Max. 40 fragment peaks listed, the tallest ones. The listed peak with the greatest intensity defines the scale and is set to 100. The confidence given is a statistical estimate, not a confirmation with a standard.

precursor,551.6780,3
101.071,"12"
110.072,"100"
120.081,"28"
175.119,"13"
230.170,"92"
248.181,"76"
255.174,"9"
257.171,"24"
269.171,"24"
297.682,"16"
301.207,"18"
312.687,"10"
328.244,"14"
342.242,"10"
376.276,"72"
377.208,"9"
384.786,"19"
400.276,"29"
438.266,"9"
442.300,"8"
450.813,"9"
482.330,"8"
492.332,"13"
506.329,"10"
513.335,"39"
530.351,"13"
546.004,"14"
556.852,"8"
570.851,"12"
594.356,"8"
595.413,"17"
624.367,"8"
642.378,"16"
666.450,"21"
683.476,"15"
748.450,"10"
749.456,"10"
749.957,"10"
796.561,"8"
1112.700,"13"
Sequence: [+229.1629]-RLLALSQEHK[+229.1629] (confident)
PTMs: a TMT 6/10/11-plex tag on the N-terminus and a TMT 6/10/11-plex tag on K10
Formula: C68[13C]8H131N19[15N]2O19
Theoretical neutral mass: 1652.0139 Da
Precursor error: -1.1 ppm
Bond coverage: 6 of 9
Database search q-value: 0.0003
Species: Mus musculus
Order taken from the database: R1-A4
Ion assignments: 110.072 H immonium, 230.170 tag ion, 376.276 y1, 513.335 y2, 257.171 y2 2+, 666.450 b4-NH3, 595.413 b3-NH3, 642.378 y3, 683.476 b4, 546.004 parent-NH3 3+, 570.851 b8 2+, 101.071 Q immonium, 506.329 b7 2+, 342.242 b4 2+, 312.687 y3-H2O 2+, 377.208 y4-NH3 2+, 624.367 y3-H2O, 442.300 b6 2+, 796.561 b5, 482.330 b2-NH3

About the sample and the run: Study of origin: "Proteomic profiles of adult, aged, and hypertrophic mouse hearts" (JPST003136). The sample comes from Mus musculus. Sample conditions: strain: C57BL/6J; material: heart left ventricle. Enzyme: trypsin. Run on Q Exactive, fragmented with HCD.